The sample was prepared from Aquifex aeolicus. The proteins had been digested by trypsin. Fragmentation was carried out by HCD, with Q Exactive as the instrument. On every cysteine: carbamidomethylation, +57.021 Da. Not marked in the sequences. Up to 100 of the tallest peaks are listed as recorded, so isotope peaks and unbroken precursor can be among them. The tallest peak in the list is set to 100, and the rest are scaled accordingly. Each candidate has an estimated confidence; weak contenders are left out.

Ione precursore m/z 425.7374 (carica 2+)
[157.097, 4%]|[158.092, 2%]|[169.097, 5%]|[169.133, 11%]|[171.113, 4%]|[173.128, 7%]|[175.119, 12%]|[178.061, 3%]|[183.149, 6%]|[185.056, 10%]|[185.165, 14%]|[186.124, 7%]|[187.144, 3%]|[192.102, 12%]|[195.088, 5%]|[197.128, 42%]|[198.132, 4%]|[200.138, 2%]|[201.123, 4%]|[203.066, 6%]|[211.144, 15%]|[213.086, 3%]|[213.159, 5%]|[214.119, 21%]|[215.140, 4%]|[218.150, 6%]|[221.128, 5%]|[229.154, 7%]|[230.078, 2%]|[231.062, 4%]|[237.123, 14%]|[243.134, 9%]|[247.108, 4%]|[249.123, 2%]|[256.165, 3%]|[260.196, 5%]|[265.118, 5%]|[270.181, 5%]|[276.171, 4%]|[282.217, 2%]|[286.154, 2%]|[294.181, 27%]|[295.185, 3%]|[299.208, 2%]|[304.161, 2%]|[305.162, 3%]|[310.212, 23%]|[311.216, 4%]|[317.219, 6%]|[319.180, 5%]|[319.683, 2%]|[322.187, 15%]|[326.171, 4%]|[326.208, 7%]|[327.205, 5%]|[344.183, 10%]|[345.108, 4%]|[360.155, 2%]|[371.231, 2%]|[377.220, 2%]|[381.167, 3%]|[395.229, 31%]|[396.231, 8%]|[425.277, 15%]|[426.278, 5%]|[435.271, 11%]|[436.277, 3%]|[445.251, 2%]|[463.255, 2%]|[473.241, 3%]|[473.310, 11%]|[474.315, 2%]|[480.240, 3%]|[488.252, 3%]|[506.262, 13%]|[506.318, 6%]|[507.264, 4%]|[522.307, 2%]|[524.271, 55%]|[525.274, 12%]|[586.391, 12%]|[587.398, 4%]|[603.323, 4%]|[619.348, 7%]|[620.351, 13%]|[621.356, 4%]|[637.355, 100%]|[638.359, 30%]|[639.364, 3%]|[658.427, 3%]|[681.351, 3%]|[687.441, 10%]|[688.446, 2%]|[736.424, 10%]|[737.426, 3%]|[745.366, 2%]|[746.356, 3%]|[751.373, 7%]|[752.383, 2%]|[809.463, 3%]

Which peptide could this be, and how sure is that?
GGVIETFK - 99%

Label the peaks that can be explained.
294.181: y2, 395.229: y3, 524.271: y4, 637.355: y5, 319.180: y5²⁺, 736.424: y6, 214.119: b3, 327.205: b4, 276.171: y2-H2O, 377.220: y3-H2O, 506.262: y4-H2O, 619.348: y5-H2O, 186.124: a3, 299.208: a4, 270.181: internal-GVI, 326.171: internal-IET-H2O, 344.183: internal-IET, 295.185: y2 iso1, 319.683: y5²⁺ iso1, 396.231: y3 iso1, 507.264: y4-H2O iso1, 525.274: y4 iso1, 638.359: y5 iso1, 639.364: y5 iso2, 737.426: y6 iso1

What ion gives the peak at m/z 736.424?
It is y6 at m/z 736.424: the last 6 residues (VIETFK), charge 1+.